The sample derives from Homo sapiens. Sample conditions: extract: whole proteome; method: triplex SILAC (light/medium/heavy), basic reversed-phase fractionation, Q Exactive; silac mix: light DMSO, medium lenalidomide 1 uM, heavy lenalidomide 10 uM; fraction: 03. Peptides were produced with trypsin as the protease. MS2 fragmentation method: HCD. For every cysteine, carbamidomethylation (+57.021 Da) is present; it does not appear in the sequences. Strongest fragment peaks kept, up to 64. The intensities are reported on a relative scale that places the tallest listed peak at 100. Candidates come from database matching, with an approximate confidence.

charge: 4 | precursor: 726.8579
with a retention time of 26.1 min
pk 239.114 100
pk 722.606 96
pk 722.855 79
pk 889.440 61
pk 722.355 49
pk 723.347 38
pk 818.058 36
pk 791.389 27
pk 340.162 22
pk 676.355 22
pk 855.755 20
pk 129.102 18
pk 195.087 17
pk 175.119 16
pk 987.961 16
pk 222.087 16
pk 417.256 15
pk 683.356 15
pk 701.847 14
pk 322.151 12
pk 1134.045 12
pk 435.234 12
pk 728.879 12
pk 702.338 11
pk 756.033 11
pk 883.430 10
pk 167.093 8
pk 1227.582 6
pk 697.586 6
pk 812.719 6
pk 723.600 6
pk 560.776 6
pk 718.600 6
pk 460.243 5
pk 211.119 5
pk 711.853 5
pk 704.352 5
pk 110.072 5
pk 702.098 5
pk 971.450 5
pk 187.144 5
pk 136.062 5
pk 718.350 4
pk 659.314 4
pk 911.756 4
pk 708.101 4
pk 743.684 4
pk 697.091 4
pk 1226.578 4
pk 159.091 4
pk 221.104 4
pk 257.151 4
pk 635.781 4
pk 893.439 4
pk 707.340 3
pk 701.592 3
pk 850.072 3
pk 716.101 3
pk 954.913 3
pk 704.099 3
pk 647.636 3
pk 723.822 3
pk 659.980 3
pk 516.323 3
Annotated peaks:
175.119: y1
417.256: y4
516.323: y5
676.355: y6
791.389: y7
460.243: y8++
560.776: y10++
987.961: y17++
756.033: y19+++
1226.578: y20++
818.058: y20+++
855.755: y21+++
889.440: y22+++
701.592: y23++++
239.114: b2
340.162: b3
743.684: b18+++
221.104: b2-H2O
322.151: b3-H2O
435.234: b4-H2O
211.119: a2
722.355: p-H2O++++
722.606: p-NH3++++
110.072: immonium H
159.091: immonium W
722.855: p-NH3++++ isotope
Match: THTIWYKPVREDEESNKDCVGGKR
Confidence: confident, 99%
Next best: n/a
Mods: only the fixed ones
Formula: C124H194N38O41S
Error: +1.4 ppm
Cleavages seen: 13 of 23